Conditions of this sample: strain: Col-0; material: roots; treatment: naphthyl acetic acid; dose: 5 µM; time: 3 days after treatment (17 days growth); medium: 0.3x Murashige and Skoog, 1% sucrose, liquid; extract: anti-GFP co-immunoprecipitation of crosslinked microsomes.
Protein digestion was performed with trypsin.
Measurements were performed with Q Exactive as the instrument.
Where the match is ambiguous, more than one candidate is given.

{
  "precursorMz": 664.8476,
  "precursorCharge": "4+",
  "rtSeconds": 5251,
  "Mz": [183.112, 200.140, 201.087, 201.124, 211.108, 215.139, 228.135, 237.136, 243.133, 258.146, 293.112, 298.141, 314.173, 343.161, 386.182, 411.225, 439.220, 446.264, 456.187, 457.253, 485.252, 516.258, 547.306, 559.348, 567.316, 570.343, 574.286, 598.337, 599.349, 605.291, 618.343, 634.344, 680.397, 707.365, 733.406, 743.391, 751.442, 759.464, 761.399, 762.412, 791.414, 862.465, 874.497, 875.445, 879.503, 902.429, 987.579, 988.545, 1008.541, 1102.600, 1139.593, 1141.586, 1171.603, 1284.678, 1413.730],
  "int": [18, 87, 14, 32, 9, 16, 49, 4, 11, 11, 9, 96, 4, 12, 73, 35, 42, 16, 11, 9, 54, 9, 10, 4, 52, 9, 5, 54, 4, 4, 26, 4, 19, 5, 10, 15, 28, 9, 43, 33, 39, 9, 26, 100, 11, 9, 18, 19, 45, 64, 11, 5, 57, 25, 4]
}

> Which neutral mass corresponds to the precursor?
2655.361 Da, found by subtracting 1.00728 from the m/z and multiplying the difference by 4.

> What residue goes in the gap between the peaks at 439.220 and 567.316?
Observed 128.096, residue mass 128.095, matched to lysine (K).

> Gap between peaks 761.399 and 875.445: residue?
That is a gap of 114.046, so it matches asparagine (N) (residue mass 114.043).

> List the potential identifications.
FTHVLYNLSPAELYEQAIKYEK
Probability correct: 99%
Not ruled out: none

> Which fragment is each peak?
mz,ion
183.112,int LS-18
201.087,int AE
201.124,int LS
211.108,y3-18^2
237.136,int HV
243.133,b4^2
258.146,y2-18
293.112,int YE
298.141,int PAE
314.173,int AEL
386.182,b3
411.225,int PAEL
439.220,y3
485.252,b4
567.316,y4
570.343,a5
574.286,int PAELY
598.337,b5
680.397,y5
707.365,y11^2
733.406,a6
743.391,b13^2
751.442,y6
761.399,b6
791.414,y13^2
862.465,y7-17
875.445,b7
879.503,y7
1008.541,y8
1171.603,y9
1284.678,y10
1413.730,y11
Likely also present: NLDLDSIIAEVK, 2+, precursor 665.37. Ions: b2 228.135, b3 343.161, y4 446.264, y5 559.348, y7 759.464, y9 987.579, y10 1102.600